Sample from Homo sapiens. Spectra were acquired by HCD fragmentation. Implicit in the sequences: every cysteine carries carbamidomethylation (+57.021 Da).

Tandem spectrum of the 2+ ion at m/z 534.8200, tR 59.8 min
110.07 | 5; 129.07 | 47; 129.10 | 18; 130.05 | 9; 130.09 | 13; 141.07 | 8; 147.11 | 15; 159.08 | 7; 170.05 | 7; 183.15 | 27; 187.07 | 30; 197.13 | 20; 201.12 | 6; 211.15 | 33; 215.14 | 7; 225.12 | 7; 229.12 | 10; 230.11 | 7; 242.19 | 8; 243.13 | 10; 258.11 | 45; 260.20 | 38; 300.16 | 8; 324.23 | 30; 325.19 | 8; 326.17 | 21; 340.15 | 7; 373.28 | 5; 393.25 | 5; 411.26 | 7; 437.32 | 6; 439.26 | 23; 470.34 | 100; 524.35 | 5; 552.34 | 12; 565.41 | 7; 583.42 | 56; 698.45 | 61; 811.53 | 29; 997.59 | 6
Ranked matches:
#1 AGELDLPILK: firm, 99%
Matched intensity: 87% | Protein match: Nuclear valosin-containing protein-like (NVL, O15381) | Organism: Homo sapiens | Measured neutral mass: 1067.625 Da | Order not fixed by the main ion series: none
Assigned peaks:
470.34 y4
698.45 y6
583.42 y5
129.07 b2
258.11 b3
260.20 y2
211.15 internal LP
324.23 internal LPI
187.07 internal GE
811.53 y7
183.15 internal LP-28
439.26 internal LDLP
326.17 internal DLP
129.10 y1-18
147.11 y1
130.09 y1-17
229.12 internal LD
243.13 internal EL
242.19 y2-18
300.16 internal GEL
225.12 internal EL-18
159.08 internal GE-28
230.11 a3
215.14 internal EL-28
437.32 internal LPIL
201.12 internal LD-28
997.59 y9
373.28 y3